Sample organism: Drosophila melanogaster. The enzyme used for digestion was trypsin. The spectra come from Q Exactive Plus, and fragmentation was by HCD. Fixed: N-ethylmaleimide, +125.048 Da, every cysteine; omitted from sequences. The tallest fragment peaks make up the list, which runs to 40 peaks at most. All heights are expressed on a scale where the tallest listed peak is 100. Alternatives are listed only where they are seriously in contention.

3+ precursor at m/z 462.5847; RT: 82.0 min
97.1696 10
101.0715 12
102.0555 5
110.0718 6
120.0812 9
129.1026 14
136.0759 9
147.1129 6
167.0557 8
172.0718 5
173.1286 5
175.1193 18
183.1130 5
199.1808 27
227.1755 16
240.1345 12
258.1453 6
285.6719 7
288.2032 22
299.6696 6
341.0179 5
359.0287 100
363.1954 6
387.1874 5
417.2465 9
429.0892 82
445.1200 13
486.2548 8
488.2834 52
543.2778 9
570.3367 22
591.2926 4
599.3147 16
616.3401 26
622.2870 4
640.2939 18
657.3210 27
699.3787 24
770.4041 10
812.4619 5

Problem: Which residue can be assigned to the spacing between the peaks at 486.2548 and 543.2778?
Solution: The gap is 57.0230, which matches glycine (G), residue mass 57.0215.

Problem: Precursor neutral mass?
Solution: A neutral mass of 1384.732 Da follows from (m/z − 1.00728) × 3.

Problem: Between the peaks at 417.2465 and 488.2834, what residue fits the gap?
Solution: Spacing 71.0369 -> alanine (A), residue mass 71.0371.

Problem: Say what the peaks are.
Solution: {"101.0715": "immonium Q", "102.0555": "immonium E", "175.1193": "y1", "240.1345": "b2-H2O", "258.1453": "b2", "288.2032": "y2", "299.6696": "y5-H2O 2+", "387.1874": "b3", "417.2465": "y3", "486.2548": "b4", "488.2834": "y4", "543.2778": "b5", "599.3147": "y5-NH3", "616.3401": "y5", "640.2939": "b6-NH3", "657.3210": "b6", "770.4041": "b7"}

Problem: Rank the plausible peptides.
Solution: KEEVGNLQAEIR - 99%

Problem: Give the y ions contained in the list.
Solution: y1, y2, y3, y4 and y5.

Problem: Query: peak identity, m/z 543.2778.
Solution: The signal at m/z 543.2778 corresponds to b5, namely the first 5 residues (KEEVG), charge 1+.